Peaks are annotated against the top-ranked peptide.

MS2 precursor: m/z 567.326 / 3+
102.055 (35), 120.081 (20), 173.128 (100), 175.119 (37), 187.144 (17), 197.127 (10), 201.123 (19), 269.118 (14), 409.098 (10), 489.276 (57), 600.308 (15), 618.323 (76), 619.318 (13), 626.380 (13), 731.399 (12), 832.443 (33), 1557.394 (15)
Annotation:
175.119,y1
489.276,y4
618.323,y5
731.399,y6
832.443,y7
201.123,b2
626.380,b6
600.308,y5-H2O
173.128,a2
102.055,immonium E
First choice: TVQLLALETLESVQR [near certain]
PTMs: none
Molecular formula: C74H130N20O25
Calculated monoisotopic mass: 1698.9516 Da
Bonds covered: 7 of 14
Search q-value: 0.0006
Residues the ladder does not order: T1-V2, Q3-A6, L7-E8, S12-Q14

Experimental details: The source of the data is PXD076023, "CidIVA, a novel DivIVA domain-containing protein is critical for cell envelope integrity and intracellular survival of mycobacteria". Conditions of this sample: organism: Mycobacterium smegmatis; material: cell lysate immunoprecipitate; treatment: anti-FLAG pull-down; time: 12 h growth. enzyme=trypsin. The measurements used orbitrap as the mass spectrometer and HCD for fragmentation.